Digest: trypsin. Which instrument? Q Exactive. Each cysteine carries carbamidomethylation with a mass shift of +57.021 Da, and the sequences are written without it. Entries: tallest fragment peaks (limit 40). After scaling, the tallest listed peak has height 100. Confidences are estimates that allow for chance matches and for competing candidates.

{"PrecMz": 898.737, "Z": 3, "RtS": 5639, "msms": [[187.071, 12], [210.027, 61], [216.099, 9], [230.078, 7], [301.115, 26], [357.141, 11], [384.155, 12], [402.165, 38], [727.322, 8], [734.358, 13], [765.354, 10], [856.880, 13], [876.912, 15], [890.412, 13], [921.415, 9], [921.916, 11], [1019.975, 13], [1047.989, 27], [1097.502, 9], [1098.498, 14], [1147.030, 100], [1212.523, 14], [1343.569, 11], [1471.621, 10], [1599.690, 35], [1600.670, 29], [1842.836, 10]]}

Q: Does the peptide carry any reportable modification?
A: No, there is none to report.

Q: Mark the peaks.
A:
187.071: b2
216.099: int(NT)
230.078: int(DN)
301.115: b3
384.155: b4-H2O
402.165: b4
727.322: y12-H2O++
734.358: y6
856.880: y15++
921.415: y16++
921.916: y16++ 13C
1047.989: y19++
1097.502: y9
1098.498: y20++
1147.030: y21++
1212.523: y10
1343.569: y11
1471.621: y12
1599.690: y14

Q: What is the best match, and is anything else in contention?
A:
  ADNTPTGPVELGAQMDYAEHEGTYK (confident)

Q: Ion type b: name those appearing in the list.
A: b2, b3 and b4.